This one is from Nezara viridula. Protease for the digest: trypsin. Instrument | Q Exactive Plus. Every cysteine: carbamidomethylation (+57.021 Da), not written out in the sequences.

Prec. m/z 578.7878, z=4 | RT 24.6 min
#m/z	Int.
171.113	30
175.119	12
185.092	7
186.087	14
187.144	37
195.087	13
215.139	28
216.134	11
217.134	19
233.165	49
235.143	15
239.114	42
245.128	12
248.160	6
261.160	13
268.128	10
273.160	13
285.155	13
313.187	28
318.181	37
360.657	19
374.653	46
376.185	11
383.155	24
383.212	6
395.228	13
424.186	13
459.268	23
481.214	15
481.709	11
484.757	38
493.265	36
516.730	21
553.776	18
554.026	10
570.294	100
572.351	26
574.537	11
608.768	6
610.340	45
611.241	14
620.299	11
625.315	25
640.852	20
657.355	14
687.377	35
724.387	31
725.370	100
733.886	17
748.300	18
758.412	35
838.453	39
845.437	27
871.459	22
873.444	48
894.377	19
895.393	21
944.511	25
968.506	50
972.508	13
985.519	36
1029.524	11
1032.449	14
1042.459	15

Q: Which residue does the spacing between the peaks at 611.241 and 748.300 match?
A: The spacing comes out at 137.059. That corresponds to histidine (H), residue mass 137.059.

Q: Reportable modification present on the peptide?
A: No.

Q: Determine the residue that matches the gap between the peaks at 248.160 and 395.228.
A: Observed difference: 147.068. Matching residue: phenylalanine (F). Residue mass: 147.068.

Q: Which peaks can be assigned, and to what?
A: y2 at 248.160; y3 at 395.228; y5 at 625.315; y6 at 724.387; y7 at 871.459; y8 at 968.506; y8^2 at 484.757; y11^2 at 640.852; b2 at 239.114; b5 at 611.241; b6 at 748.300; b6^2 at 374.653; b7^2 at 424.186; b8^2 at 481.214; b9 at 1032.449; b9^2 at 516.730; b11^2 at 608.768; precursor-17^4 at 574.537; internal-VNA at 285.155; internal-PSK at 313.187

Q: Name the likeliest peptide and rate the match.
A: THENEHVNAPSKPFVTEFTK [0.99]
Probably co-isolated: AVFIDGGIHAR, charge 2, m/z 578.32; its peaks: b2 at 171.113; y1 at 175.119; b3 at 318.181; y3 at 383.212; y6 at 610.340; y7 at 725.370; y8 at 838.453; y9 at 985.519